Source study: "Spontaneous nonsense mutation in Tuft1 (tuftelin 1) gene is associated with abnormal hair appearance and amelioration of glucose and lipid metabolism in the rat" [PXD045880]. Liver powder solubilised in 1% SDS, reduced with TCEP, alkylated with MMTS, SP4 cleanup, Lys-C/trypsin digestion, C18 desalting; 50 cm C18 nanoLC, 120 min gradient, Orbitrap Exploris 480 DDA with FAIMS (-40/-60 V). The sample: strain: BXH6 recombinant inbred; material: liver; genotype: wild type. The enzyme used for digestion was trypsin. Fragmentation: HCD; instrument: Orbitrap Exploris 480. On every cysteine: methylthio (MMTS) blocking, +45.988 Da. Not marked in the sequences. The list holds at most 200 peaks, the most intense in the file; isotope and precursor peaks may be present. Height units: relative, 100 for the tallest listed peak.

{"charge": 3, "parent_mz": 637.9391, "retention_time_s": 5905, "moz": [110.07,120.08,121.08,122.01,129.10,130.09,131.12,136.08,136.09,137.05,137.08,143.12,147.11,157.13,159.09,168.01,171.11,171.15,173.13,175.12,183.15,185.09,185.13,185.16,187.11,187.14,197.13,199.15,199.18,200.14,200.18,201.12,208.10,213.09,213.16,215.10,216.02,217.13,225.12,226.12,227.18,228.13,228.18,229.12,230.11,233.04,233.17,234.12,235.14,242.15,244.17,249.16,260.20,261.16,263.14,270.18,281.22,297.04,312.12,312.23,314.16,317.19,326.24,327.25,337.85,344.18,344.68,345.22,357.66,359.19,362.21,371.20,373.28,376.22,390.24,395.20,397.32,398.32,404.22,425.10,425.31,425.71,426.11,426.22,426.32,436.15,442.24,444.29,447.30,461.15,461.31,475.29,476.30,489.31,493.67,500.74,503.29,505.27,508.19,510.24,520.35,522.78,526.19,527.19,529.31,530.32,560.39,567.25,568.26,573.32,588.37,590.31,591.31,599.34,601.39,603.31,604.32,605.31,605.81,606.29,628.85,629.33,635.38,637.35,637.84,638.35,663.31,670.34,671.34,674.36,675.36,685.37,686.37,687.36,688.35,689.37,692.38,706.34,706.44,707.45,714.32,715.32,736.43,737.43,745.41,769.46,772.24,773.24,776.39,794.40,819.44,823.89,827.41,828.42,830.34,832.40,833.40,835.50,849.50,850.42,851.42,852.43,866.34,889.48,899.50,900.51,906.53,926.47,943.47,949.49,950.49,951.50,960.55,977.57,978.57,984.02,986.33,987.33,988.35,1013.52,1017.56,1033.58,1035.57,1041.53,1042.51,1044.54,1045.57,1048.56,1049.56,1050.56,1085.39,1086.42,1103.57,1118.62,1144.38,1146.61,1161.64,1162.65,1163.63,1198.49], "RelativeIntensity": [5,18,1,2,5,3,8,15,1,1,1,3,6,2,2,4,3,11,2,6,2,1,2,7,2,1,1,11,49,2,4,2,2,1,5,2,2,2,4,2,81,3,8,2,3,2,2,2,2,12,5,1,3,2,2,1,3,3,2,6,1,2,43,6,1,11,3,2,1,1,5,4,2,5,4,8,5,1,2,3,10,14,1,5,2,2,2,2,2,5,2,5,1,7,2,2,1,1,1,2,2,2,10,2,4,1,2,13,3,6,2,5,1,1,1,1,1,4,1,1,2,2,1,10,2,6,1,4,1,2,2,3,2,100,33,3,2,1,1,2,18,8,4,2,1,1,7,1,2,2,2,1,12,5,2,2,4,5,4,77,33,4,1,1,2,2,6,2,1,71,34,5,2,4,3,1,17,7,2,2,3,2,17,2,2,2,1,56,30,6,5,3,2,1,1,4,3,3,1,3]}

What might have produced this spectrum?
* HDGSEPCVDVLFGDGYR | 0.99

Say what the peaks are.
110.07 [immonium H], 120.08 [immonium F], 121.08 [immonium F 13C], 136.08 [immonium Y], 137.08 [immonium Y 13C], 175.12 [y1], 312.12 [b6(2+)], 357.66 [y6(2+)], 395.20 [y3], 436.15 [b8(2+)], 493.67 [b9(2+)], 508.19 [b5-18], 510.24 [y4], 526.19 [b5], 527.19 [b5 13C], 567.25 [y5], 568.26 [y5 13C], 714.32 [y6], 715.32 [y6 13C], 772.24 [b7], 827.41 [y7], 828.42 [y7 13C], 926.47 [y8], 986.33 [b9], 987.33 [b9 13C], 1085.39 [b10], 1198.49 [b11]
Likely interfering peptide: LLVVYPWTQR/2 at m/z 637.87, with 227.18 [b2], 326.24 [b3], 404.22 [y3], 425.31 [b4], 588.37 [b5], 687.36 [y5], 850.42 [y6], 949.49 [y7], 1048.56 [y8], 1161.64 [y9]